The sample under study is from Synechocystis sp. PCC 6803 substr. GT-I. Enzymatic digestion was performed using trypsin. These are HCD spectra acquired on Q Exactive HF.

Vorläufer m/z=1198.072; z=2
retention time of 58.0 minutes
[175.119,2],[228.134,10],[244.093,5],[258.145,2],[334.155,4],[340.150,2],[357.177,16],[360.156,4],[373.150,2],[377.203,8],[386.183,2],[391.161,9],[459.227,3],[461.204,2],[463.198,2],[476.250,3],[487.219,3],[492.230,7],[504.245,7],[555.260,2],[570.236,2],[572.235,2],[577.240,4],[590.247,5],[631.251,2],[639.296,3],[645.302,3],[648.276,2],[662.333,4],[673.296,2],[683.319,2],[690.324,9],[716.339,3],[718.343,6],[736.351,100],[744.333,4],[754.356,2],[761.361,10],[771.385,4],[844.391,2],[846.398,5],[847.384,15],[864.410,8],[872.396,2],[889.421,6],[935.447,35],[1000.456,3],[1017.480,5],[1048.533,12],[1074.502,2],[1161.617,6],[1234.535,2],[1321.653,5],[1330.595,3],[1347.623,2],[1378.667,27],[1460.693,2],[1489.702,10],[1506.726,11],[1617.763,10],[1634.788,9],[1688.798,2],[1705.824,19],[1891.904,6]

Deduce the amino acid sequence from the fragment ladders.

Converting the precursor at m/z 1198.072 (2+) to neutral mass gives 2394.129 Da.

Take water plus a proton (19.018) as the start and read the y series from the C-terminus:
y(n) 377.203: +358.185 = residues not identified by this step
y(n) 492.230: +115.027 = D
y(n) 639.296: +147.066 = F
y(n) 736.351: +97.055 = P
y(n) 864.410: +128.059 = Q
y(n) 935.447: +71.037 = A
y(n) 1048.533: +113.086 = L/I
y(n) 1161.617: +113.084 = L/I
y(n) 1321.653: +160.036 = C(+57.02)
y(n) 1378.667: +57.014 = G
y(n) 1506.726: +128.059 = Q
y(n) 1634.788: +128.062 = Q
y(n) 1705.824: +71.036 = A
y(n) 1891.904: +186.080 = W
Between the last y ion and the whole peptide (MH+): 503.23 = residues not identified by this step

In the b series, reading runs from the N-terminus and begins at a proton (1.007):
b2 228.134: +227.127 = a gap that may be A + R, or L/I + N, or Q + V (this step gives no order)
b3 357.177: +129.043 = E
b4 504.245: +147.068 = F
b5 690.324: +186.079 = W
b6 761.361: +71.037 = A
b7 889.421: +128.060 = Q
b8 1017.480: +128.059 = Q
b9 1074.502: +57.022 = G
b10 1234.535: +160.033 = C(+57.02)
b11 1347.623: +113.088 = L/I
b12 1460.693: +113.070 = L/I

What the steps support is [227.127 Da]EFWAQQGC[Carbamidomethyl]LLAQPFD[358.185 Da]; they leave the rest open. L = Leu or Ile.

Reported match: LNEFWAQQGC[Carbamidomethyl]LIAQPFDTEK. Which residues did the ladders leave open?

- LN: calculated 227.127, observed 227.127
- TEK: calculated 358.185, observed 358.185
Whole peptide: calculated 2394.131 Da, measured 2394.129.

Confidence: secure
Explained peaks:
* 377.203 = y3
* 492.230 = y4
* 639.296 = y5
* 736.351 = y6
* 864.410 = y7
* 935.447 = y8
* 1048.533 = y9
* 1161.617 = y10
* 1321.653 = y11
* 1378.667 = y12
* 1506.726 = y13
* 1634.788 = y14
* 1705.824 = y15
* 1891.904 = y16
* 228.134 = b2
* 357.177 = b3
* 504.245 = b4
* 690.324 = b5
* 761.361 = b6
* 889.421 = b7
* 1017.480 = b8
* 1074.502 = b9
* 1234.535 = b10
* 1347.623 = b11
* 1460.693 = b12
* 258.145 = y2-18
* 718.343 = y6-18
* 846.398 = y7-18
* 847.384 = y7-17
* 1489.702 = y13-17
* 1617.763 = y14-17
* 1688.798 = y15-17
* 340.150 = b3-17
* 487.219 = b4-17
* 673.296 = b5-17
* 744.333 = b6-17
* 872.396 = b7-17
* 1000.456 = b8-17
* 1330.595 = b11-17
* 476.250 = a4
* 662.333 = a5
* 244.093 = internal NE
* 334.155 = internal FW
* 360.156 = internal PFD
* 373.150 = internal NEF-18
* 386.183 = internal WAQ
* 391.161 = internal NEF
* 461.204 = internal PFDT
* 463.198 = internal EFW
* 577.240 = internal NEFW
* 590.247 = internal PFDTE